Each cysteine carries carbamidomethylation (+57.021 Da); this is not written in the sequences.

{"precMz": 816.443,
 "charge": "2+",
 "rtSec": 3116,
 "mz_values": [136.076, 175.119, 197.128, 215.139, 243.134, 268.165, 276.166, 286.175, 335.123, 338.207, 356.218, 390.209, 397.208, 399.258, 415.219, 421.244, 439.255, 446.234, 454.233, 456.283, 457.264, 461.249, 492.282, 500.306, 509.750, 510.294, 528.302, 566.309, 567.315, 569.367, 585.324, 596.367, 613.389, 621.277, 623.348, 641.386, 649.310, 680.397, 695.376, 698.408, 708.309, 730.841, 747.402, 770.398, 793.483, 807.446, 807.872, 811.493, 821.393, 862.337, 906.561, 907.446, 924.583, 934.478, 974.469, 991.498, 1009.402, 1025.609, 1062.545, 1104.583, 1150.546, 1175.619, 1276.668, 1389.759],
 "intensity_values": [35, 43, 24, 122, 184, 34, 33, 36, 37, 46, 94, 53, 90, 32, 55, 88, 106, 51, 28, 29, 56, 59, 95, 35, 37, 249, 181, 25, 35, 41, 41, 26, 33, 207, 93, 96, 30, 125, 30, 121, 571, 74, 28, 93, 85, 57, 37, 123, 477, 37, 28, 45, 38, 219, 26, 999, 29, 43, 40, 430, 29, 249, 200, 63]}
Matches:
1. EILTALGLLSCANTR (0.99)
Elemental formula: C69H122N20O23S; Monoisotopic mass: 1630.8712 Da; Intensity explained: 80%; Cleavages seen: 13 of 14; Neutral mass: 1630.871 Da; Stretches of unproven order: E1-I2
Interpreted peaks:
y1 175.12
a2 215.14
b2 243.13
internal LTA-18 268.17
y2 276.17
internal LTA 286.18
b3-18 338.21
b3 356.22
y3 390.21
internal ILTA 399.26
b4-18 439.26
b4 457.26
y4 461.25
a5 500.31
b5-18 510.29
b5 528.30
a6 613.39
y5 621.28
b6 641.39
b7-18 680.40
y13(2+) 695.38
b7 698.41
y6 708.31
b8-18 793.48
b8 811.49
y7 821.39
b9-18 906.56
b9 924.58
y8 934.48
y9-17 974.47
y9 991.50
y10 1104.58
y11 1175.62
y12 1276.67
y13 1389.76

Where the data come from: Recorded for this sample: run type: standard. Fragmentation method: HCD. Material: synthetic peptides.